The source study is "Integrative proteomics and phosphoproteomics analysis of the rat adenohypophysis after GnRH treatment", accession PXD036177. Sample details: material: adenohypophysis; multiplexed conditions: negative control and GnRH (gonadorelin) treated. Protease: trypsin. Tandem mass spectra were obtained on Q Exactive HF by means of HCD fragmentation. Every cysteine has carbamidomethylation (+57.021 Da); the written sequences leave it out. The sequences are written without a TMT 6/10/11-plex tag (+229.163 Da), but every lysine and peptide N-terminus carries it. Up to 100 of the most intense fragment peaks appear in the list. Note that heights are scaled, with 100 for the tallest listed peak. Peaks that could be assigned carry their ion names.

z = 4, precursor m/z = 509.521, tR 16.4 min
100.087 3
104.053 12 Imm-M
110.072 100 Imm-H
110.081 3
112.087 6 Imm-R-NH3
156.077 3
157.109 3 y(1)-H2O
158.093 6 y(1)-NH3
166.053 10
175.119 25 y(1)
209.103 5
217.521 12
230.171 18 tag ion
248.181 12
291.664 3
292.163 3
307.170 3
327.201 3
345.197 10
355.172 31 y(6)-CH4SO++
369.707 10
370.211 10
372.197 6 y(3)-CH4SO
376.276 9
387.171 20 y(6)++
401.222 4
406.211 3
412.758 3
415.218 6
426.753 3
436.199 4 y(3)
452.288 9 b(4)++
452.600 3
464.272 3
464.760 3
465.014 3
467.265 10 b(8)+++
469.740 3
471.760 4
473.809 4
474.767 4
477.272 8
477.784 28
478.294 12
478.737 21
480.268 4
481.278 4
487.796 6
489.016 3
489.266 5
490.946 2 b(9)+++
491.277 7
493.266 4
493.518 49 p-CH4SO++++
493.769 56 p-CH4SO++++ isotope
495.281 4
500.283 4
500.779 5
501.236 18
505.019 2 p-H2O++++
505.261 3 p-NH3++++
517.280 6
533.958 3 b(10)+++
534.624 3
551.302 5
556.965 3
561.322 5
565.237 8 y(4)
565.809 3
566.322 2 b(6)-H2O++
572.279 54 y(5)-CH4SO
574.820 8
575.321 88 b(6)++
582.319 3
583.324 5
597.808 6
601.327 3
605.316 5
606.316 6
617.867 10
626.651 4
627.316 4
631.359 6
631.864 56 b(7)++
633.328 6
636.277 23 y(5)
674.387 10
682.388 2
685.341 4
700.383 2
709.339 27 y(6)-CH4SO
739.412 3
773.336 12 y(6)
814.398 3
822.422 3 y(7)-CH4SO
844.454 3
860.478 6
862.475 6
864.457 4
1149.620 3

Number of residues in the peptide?
The peptide has 13 residues.

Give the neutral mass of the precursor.
Multiplying (m/z − 1.00728) by 4 gives a neutral mass of 2034.055 Da.

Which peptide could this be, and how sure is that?
KTTNDMIHAENM[Oxidation]R 95%

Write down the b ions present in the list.
b4, b6, b7, b8, b9 and b10.

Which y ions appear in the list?
y1, y3, y4, y5 and y6.